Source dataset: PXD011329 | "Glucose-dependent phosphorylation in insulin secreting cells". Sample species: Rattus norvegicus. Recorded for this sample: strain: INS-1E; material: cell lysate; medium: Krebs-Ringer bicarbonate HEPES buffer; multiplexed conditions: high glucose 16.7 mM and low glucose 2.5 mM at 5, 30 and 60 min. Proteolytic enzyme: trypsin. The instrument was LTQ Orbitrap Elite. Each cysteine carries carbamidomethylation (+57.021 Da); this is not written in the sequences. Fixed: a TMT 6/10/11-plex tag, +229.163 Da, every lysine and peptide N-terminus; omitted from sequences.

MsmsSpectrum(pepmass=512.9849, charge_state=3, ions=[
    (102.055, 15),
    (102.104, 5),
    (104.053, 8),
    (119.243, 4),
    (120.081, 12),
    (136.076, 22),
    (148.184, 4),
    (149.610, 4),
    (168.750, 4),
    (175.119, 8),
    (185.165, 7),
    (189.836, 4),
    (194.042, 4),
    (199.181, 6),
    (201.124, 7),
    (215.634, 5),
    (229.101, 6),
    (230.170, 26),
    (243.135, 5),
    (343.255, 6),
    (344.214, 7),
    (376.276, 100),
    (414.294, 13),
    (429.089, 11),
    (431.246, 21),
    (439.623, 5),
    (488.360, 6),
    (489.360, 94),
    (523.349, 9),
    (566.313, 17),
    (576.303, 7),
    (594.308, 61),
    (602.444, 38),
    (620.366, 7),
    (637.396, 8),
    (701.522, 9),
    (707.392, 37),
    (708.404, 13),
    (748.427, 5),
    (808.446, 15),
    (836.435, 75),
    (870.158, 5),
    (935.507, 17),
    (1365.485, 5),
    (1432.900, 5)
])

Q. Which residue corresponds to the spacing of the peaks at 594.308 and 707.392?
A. Between the peaks lies a gap of 113.084, matching leucine or isoleucine (L/I), for which the residue mass is 113.084.

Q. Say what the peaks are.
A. 376.276 y1 +K; 489.360 y2 +L; 602.444 y3 +L; 344.214 b1 +N; 431.246 b2 +S; 594.308 b3 +Y; 707.392 b4 +L; 836.435 b5 +E; 935.507 b6 +V; 576.303 b3-H2O; 566.313 a3; 808.446 a5; 243.135 int LE; 102.055 imm. E; 136.076 imm. Y; 230.170 cleaved tag

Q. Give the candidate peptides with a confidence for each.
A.
#1 NSYLEVLLK	0.99